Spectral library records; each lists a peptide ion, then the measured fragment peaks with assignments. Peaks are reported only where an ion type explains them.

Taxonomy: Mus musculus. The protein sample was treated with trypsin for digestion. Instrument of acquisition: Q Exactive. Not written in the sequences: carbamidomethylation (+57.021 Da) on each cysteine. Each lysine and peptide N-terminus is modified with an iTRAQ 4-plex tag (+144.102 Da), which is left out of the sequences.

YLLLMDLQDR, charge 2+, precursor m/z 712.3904
531.289 | 1.00 "y4+"; 175.119 | 0.77 "y1+"; 308.173 | 0.57 "b1+"; 890.440 | 0.54 "y7+"; 1116.608 | 0.50 "y9+"; 1003.524 | 0.49 "y8+"
534.341 | 0.48 "b3+"; 421.257 | 0.45 "b2+"; 145.108 | 0.37 "tag ion"; 777.356 | 0.37 "y6+"; 360.158 | 0.17 "int(LMD)"; 280.178 | 0.16 "a1+"
646.316 | 0.16 "y5+"; 647.425 | 0.13 "b4+"; 506.346 | 0.13 "a3+"; 893.494 | 0.12 "b6+"; 418.205 | 0.11 "y3+"; 227.175 | 0.10 "int(LL)"
158.092 | 0.10 "y1-NH3+"; 401.177 | 0.10 "y3-NH3+"; 473.243 | 0.09 "int(LLMD)"; 290.146 | 0.07 "y2+"; 273.119 | 0.07 "y2-NH3+"; 242.150 | 0.07 "int(LQ)"
393.262 | 0.07 "a2+"; 247.074 | 0.06 "int(MD)"; 199.181 | 0.06 "int(LL-CO)"; 514.263 | 0.06 "y4-NH3+"; 357.176 | 0.05 "int(DLQ)"; 629.290 | 0.05 "y5-NH3+"
201.123 | 0.05 "int(DL-CO)"; 229.118 | 0.04 "int(DL)"; 136.076 | 0.04 "imm. Y"; 244.093 | 0.03 "int(QD)"; 340.259 | 0.03 "int(LLL)"; 101.071 | 0.03 "imm. Q"
112.087 | 0.03 "imm. R-NH3"; 760.329 | 0.03 "y6-NH3+"; 873.413 | 0.03 "y7-NH3+"
Confidence in the match: near certain, 99%